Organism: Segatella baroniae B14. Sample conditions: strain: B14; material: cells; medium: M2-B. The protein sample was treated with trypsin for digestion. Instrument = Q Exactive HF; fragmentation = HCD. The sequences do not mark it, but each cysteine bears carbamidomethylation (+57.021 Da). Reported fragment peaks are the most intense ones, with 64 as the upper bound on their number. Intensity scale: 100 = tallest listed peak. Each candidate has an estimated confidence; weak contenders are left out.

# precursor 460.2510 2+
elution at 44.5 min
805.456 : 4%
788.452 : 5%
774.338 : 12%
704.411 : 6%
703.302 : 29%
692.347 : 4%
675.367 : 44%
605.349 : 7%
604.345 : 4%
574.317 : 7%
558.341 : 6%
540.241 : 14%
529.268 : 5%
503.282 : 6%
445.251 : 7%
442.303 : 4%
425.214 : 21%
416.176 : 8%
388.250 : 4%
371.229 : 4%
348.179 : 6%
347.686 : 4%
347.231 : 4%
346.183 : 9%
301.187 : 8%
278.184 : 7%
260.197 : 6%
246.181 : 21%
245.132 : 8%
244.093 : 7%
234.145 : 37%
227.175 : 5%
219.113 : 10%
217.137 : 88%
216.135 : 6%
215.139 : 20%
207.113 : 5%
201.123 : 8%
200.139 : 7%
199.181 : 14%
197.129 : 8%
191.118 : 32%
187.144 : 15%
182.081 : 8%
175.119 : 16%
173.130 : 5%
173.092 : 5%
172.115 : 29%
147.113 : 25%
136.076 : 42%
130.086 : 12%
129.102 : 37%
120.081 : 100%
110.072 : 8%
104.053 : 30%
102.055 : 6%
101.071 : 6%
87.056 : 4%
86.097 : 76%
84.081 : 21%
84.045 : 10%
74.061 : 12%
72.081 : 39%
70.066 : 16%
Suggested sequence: MITADQLK, 0.99
Modified residues: none
Molecular formula: C39H70N10O13S
Mass error: +3.3 ppm
Explained intensity: 40%
Bond coverage: 6 of 7
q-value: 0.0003
Protein: Peptide chain release factor 2 (prfB, D8DU80)
Position in protein: 1-8
Observed mass: 918.487 Da
Assigned peaks: {"147.113": "y1 +K", "260.197": "y2 +L", "503.282": "y4 +DQ", "574.317": "y5 +A", "675.367": "y6 +T", "788.452": "y7 +I", "245.132": "b2 +MI", "346.183": "b3 +T", "129.102": "y1-H2O", "130.086": "y1-NH3", "371.229": "y3-NH3", "217.137": "a2", "416.176": "int(TADQ)", "74.061": "imm. T", "84.045": "imm. Q-NH3", "84.081": "imm. K-NH3", "86.097": "imm. L/I", "101.071": "imm. Q", "104.053": "imm. M"}
Likely also present: FAYDSYR, 2+, precursor 461.21. Ions: y1 175.119, b2 219.113, y3 425.214, y4 540.241, y5 703.302, y6 774.338